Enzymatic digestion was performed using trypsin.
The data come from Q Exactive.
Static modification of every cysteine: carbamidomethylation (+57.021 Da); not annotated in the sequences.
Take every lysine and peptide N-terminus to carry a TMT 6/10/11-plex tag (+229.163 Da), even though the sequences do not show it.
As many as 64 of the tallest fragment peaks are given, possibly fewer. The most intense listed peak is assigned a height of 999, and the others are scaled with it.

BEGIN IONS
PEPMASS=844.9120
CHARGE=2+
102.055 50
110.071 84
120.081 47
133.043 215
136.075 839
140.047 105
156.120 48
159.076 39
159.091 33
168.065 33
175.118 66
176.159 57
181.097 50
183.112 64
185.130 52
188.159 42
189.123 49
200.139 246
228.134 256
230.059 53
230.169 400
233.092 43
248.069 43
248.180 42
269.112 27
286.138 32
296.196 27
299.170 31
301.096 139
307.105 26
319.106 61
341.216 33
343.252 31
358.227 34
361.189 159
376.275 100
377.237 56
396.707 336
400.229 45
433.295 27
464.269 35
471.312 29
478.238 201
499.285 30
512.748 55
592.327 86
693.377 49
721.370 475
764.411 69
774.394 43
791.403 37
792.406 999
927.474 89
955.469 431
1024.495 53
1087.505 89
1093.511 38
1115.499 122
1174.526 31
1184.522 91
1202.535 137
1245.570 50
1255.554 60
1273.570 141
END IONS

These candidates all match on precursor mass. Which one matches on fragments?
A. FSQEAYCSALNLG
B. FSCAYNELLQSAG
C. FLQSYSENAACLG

Option A. The counts of b and y ions that match are 10 for A, 2 for B and 2 for C.

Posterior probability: 0.99
Annotation:
mz,ion
189.123,y2
377.237,b1
464.269,b2
592.327,b3
721.370,b4
792.406,b5
955.469,b6
1115.499,b7
1202.535,b8
1273.570,b9
286.138,y3-NH3
774.394,b5-H2O
1184.522,b8-H2O
1255.554,b9-H2O
693.377,a4
764.411,a5
927.474,a6
1087.505,a7
1245.570,a9
159.076,internal-SA
185.130,internal-AL
200.139,internal-LN-CO
228.134,internal-LN
230.059,internal-CS-H2O
248.069,internal-CS
299.170,internal-ALN
301.096,internal-CSA-H2O
319.106,internal-CSA
341.216,internal-LNL
102.055,immonium E
120.081,immonium F
133.043,immonium C(cam)
136.075,immonium Y
230.169,whole tag